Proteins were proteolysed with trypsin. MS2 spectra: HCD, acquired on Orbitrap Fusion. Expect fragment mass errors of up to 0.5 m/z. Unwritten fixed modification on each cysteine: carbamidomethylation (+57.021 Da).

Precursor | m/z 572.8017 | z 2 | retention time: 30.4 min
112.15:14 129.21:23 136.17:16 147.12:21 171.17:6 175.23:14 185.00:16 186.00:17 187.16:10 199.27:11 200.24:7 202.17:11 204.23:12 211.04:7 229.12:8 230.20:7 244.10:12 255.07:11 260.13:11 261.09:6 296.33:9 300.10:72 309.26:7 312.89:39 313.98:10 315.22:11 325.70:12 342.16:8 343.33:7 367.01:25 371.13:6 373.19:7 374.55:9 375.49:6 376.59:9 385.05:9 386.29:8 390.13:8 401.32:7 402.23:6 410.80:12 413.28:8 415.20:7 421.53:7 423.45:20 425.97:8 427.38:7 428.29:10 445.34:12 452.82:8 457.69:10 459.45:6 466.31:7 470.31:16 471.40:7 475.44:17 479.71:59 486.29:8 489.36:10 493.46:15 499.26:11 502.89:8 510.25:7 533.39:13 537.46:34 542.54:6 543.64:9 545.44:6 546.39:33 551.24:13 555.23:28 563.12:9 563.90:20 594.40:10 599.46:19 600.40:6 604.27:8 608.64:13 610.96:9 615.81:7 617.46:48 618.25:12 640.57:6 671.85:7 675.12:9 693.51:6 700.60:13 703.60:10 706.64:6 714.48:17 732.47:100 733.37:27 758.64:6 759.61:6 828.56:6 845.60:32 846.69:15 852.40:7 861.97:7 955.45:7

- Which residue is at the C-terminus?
  Lysine, written K.

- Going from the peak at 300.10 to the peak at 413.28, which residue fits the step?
  The gap comes to 113.18. The residue that fits is leucine or isoleucine (L/I), residue mass 113.08.

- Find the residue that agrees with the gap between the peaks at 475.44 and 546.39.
  Subtraction gives 70.95, which matches the residue mass of alanine (A) (71.04).

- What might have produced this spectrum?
  ADLLDAAGRDK
Chance of being right: 0.99

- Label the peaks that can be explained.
  129.21: y1-H2O+, 147.12: y1+, 300.10: b3+, 309.26: y6++, 367.01: y7++, 401.32: y3-NH3+, 413.28: b4+, 423.45: y8++, 475.44: y4+, 479.71: y9++, 510.25: b5-H2O+, 537.46: y10++, 546.39: y5+, 563.90: p-H2O++, 599.46: b6+ or y6-H2O+, 617.46: y6+, 714.48: y7-H2O+, 732.47: y7+, 733.37: y7+ iso1, 828.56: y8-NH3+, 845.60: y8+, 846.69: y8+ iso1

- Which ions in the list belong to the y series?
  y1, y4, y5, y6, y7, y8, y9 and y10.

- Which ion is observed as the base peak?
  The m/z 732.47 peak is y7+, meaning the last 7 residues (DAAGRDK), charge 1+.

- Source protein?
  Cobalamin biosynthesis protein CobW (cobW, A0AAX3WLI1), residues 186 to 196 (shared; other genes: 1).